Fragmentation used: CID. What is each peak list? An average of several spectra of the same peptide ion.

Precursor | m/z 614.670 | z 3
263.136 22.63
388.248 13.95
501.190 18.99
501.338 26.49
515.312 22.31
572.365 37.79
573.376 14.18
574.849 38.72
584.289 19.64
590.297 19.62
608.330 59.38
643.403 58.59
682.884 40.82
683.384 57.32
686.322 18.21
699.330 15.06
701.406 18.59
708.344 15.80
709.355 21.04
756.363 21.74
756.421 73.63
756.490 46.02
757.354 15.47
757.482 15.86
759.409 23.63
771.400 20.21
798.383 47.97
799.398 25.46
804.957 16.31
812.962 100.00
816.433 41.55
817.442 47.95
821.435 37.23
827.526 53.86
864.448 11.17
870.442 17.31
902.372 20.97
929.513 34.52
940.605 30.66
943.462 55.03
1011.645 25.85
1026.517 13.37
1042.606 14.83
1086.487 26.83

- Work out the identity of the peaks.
  388.248 y3 +QLK, 501.338 y4 +L, 572.365 y5 +A, 643.403 y6 +A, 756.490 y7 +L, 827.526 y8 +A, 940.605 y9 +L, 1011.645 y10 +A, 574.849 y11^2+ +H, 682.884 y13^2+ +SE, 756.421 y14^2+ +F, 812.962 y15^2+ +L, 902.372 b8, 1086.487 b10 +LA, 573.376 y5 M+1, 683.384 y13^2+ M+1, 757.482 y7 M+1

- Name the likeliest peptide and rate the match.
  GC(cam)LFSEHALALAALQLK (firm, 99%)

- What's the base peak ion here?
  At m/z 812.962 the ion is y15^2+, which denotes the last 15 residues (LFSEHALALAALQLK), charge 2+.

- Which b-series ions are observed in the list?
  b8 and b10.